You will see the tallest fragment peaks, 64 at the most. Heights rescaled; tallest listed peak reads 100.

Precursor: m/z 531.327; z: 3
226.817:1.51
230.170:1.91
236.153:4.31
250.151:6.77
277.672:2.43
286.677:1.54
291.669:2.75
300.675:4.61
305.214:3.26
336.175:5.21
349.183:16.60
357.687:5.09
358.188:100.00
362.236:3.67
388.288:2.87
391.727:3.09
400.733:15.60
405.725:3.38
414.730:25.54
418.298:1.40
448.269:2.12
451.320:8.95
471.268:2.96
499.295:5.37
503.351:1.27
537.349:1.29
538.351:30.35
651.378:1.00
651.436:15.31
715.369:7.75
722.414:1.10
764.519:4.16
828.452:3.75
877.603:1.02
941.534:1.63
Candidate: (+304.21)-GHTDLLISK(+304.21)
Match confidence: near certain, 99%
Alternatives: nothing close
Modified residues: a TMTpro tag on the N-terminus and a TMTpro tag on K9
Molecular formula: C59[13C]14H124N14[15N]4O20
Theoretical neutral mass: 1590.9590 Da
Matched intensity: 83%
Species: Bdellovibrio bacteriovorus
Order taken from the database: none
Explained peaks: 358.188 [b(4)++], 538.351 [y(2)], 414.730 [b(5)++], 349.183 [b(4)-H2O++], 651.436 [y(3)], 451.320 [y(1)], 715.369 [b(4)], 250.151 [b(2)++], 499.295 [b(2)], 300.675 [b(3)++], 764.519 [y(4)], 828.452 [b(5)], 362.236 [b(1)], 405.725 [b(5)-H2O++], 305.214 [whole tag], 471.268 [b(6)++], 291.669 [b(3)-H2O++], 941.534 [b(6)], 877.603 [y(5)]

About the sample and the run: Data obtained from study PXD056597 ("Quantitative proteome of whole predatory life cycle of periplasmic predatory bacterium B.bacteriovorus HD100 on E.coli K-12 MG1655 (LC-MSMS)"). The biological material was derived from Bdellovibrio bacteriovorus HD100. The sample: strain: HD100 and K-12 MG1655; material: cell pellet; genotype: wild type; medium: Ca/HEPES buffer. The proteins had been digested by trypsin. Instrument | Orbitrap Fusion Lumos.